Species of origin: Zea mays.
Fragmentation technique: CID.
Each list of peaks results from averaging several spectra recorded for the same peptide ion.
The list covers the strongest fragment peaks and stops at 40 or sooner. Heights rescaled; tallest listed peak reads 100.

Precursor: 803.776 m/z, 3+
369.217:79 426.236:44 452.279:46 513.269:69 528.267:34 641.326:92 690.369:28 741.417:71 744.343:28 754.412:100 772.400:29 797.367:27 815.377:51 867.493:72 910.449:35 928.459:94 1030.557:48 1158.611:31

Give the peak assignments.
369.217 y3
426.236 y4
513.269 y5
641.326 y6
754.412 y7
867.493 y8
1030.557 y9
1158.611 y10
741.417 y13++
528.267 b6
744.343 b8
815.377 b9
928.459 b10
797.367 b9-H2O
910.449 b10-H2O
452.279 internal PLLQ

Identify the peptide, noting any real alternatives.
AQSVAASEAIPLLQYLIQSGPPR
Chance of being right: 0.99
Not ruled out: none

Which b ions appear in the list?
b6, b8, b9 and b10.

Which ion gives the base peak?
The ion y7 gives the peak at m/z 754.412; it corresponds to the last 7 residues (IQSGPPR), charge 1+.